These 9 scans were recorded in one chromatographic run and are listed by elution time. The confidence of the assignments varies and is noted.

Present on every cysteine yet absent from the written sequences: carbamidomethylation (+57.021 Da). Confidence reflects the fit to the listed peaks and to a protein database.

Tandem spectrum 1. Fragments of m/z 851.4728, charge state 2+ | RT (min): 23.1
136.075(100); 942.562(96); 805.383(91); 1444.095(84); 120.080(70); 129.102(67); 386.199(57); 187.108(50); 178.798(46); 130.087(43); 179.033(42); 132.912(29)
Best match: VSSSAGTGIGVLAEVINK
Reliability: uncertain, 60%
Peak assignments: y(9) at 942.562 | y(1)-H2O at 129.102 | b(2) at 187.108 | y(1)-NH3 at 130.087

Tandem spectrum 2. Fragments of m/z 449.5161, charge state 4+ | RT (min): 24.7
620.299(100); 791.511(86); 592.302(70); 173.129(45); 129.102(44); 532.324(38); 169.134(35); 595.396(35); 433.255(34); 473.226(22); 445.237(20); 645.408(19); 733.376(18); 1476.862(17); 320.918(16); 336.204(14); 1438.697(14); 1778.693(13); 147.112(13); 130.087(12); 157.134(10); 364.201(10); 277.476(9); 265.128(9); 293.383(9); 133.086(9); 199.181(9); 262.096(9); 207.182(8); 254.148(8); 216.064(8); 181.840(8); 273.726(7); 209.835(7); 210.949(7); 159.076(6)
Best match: GRMGAFLASIPVHVVLK
Reliability: probable, 90%
Share of listed intensity explained: 67%; Bond coverage: 6 of 16; Residues the ladder does not order: G1-A5, A8-I10, P11-V12, H13-L16
Peak assignments: b(6) at 620.299 | y(7) at 791.511 | b(12)-NH3(2+) at 592.302 | y(1)-H2O at 129.102 | PVHVV internal at 532.324 | y(5) at 595.396 | PVHV internal at 433.255 | b(5) at 473.226 | a(5) at 445.237 | PVHVVL internal at 645.408 | b(7) at 733.376 | VHV internal at 336.204 | y(1) at 147.112 | y(1)-NH3 at 130.087 | AS internal at 159.076

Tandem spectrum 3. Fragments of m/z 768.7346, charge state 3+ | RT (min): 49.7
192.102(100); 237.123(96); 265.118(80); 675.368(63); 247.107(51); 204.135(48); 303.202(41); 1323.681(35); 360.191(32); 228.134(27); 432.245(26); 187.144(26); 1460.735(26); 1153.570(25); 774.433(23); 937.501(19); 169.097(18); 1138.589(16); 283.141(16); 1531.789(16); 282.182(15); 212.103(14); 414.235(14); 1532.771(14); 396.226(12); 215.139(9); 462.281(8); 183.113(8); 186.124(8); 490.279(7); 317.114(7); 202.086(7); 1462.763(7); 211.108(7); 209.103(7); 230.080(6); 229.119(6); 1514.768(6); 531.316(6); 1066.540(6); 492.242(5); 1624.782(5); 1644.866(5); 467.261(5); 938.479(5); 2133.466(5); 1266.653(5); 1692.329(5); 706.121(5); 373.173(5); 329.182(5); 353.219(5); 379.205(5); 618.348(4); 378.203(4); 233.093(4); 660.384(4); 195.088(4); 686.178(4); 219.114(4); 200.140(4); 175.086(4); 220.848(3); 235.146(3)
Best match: YTINPAIAHGISEYVGSVEVGK
Reliability: secure, 99%
Share of listed intensity explained: 80%; Bond coverage: 18 of 21; Residues the ladder does not order: Y1-T2, P5-A6, G21-K22
Peak assignments: a(2) at 237.123 | b(2) at 265.118 | y(7) at 675.368 | b(2)-H2O at 247.107 | y(2) at 204.135 | y(3) at 303.202 | y(13) at 1323.681 | b(3)-H2O at 360.191 | IN internal at 228.134 | y(4) at 432.245 | TI-CO internal at 187.144 | y(14) at 1460.735 | y(11) at 1153.570 | y(8) at 774.433 | y(9) at 937.501 | PA internal at 169.097 | NPA internal at 283.141 | y(15) at 1531.789 | PAI internal at 282.182 | NP internal at 212.103 | y(4)-H2O at 414.235 | y(15)+i at 1532.771 | INPA internal at 396.226 | TI internal at 215.139 | y(2)-H2O at 186.124 | PAIAH internal at 490.279 | VE-H2O internal at 211.108 | AH internal at 209.103 | VE internal at 229.119 | y(15)-NH3 at 1514.768 | y(5) at 531.316 | y(10) at 1066.540 | b(4) at 492.242 | y(16) at 1644.866 | y(12) at 1266.653 | GSVE internal at 373.173 | y(7)-H2O(2+) at 329.182 | PAIA internal at 353.219 | y(8)-NH3(2+) at 379.205 | y(6) at 618.348 | b(3) at 378.203 | HG internal at 195.088 | IN-CO internal at 200.140

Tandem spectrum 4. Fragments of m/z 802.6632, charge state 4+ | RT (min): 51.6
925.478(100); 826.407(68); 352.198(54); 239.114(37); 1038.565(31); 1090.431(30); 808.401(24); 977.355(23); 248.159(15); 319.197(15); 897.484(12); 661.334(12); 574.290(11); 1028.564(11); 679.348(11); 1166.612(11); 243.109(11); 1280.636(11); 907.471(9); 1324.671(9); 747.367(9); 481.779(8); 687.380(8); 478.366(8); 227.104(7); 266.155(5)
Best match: THLPETFVIAGNVGTPEAVRELENAGADATK
Reliability: probable, 90%
Share of listed intensity explained: 83%; Bond coverage: 11 of 30; Residues the ladder does not order: T1-H2, P4-T6, A10-G11, V13-E23, N24-D28, T30-K31
Peak assignments: b(8) at 925.478 | b(7) at 826.407 | b(3) at 352.198 | b(2) at 239.114 | b(9) at 1038.565 | b(7)-H2O at 808.401 | y(2) at 248.159 | y(3) at 319.197 | a(8) at 897.484 | b(6)-H2O at 661.334 | PETFV internal at 574.290 | b(6) at 679.348 | b(11) at 1166.612 | AGN internal at 243.109 | b(12) at 1280.636 | b(8)-H2O at 907.471 | y(8) at 747.367 | PETFVI internal at 687.380 | PE internal at 227.104

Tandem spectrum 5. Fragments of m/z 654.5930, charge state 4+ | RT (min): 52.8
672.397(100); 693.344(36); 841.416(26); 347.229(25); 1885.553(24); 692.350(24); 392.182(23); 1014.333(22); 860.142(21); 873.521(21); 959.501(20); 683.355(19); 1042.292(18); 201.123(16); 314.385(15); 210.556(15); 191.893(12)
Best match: HHLSFAFPSQSLYVESLPEVSLK
Reliability: uncertain, 60%
Peak assignments: y(6) at 672.397 | b(6) at 693.344 | y(3) at 347.229 | YVE internal at 392.182

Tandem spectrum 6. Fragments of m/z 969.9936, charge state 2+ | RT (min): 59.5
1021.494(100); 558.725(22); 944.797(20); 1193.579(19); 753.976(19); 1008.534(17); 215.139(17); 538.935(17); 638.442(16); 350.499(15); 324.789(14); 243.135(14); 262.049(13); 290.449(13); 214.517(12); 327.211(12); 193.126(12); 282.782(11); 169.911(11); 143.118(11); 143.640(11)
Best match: ELLSGFVTAPQIFCSNR
Reliability: uncertain, 60%
Peak assignments: y(8) at 1021.494 | y(10) at 1193.579 | a(2) at 215.139 | b(2) at 243.135

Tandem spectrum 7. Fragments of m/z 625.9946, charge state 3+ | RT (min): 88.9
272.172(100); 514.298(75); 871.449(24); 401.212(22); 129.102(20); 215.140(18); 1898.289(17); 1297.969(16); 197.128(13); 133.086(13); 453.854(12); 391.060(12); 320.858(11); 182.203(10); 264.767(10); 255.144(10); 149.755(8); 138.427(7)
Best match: LTTQIAETFDEIIEPR
Reliability: probable, 90%
Share of listed intensity explained: 66%; Bond coverage: 5 of 15; Residues the ladder does not order: L1-T2, T3-F9, D10-I12, P15-R16
Peak assignments: y(2) at 272.172 | y(4) at 514.298 | y(7) at 871.449 | y(3) at 401.212 | b(2) at 215.140 | b(2)-H2O at 197.128 | y(2)-NH3 at 255.144

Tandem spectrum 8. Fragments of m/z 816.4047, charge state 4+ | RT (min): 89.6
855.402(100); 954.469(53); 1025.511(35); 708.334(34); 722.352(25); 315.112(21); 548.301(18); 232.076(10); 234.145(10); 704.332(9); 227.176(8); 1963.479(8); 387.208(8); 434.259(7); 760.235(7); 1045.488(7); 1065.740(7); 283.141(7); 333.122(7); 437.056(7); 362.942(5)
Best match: ILCATYPVLNWKDENLGSYAVFCNSLSK
Reliability: probable, 90%
Share of listed intensity explained: 88%; Bond coverage: 10 of 27; Residues the ladder does not order: A4-Y6, P7-Y19, S25-L26, S27-K28
Peak assignments: y(7) at 855.402 | y(8) at 954.469 | y(9) at 1025.511 | y(6) at 708.334 | b(6) at 722.352 | CAT-H2O internal at 315.112 | y(5) at 548.301 | CA internal at 232.076 | y(2) at 234.145 | b(6)-H2O at 704.332 | b(2) at 227.176 | b(3) at 387.208 | y(4) at 434.259 | CAT internal at 333.122

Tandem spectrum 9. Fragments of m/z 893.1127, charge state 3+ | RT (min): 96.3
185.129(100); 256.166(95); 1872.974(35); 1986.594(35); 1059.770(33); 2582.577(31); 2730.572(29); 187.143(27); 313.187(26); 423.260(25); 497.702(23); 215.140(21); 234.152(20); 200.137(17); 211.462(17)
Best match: LAALGVVDSEITHEFNSNDLEYLK
Reliability: uncertain, 60%
Peak assignments: b(2) at 185.129 | b(3) at 256.166 | IT-CO internal at 187.143 | AALG internal at 313.187 | y(3) at 423.260 | IT internal at 215.140

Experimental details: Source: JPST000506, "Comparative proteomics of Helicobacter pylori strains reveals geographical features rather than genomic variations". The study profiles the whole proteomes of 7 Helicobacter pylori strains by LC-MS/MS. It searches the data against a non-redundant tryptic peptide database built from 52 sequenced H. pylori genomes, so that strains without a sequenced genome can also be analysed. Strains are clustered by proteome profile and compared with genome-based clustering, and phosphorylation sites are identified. Experimental condition: organism: Helicobacter pylori. The digest was prepared with trypsin.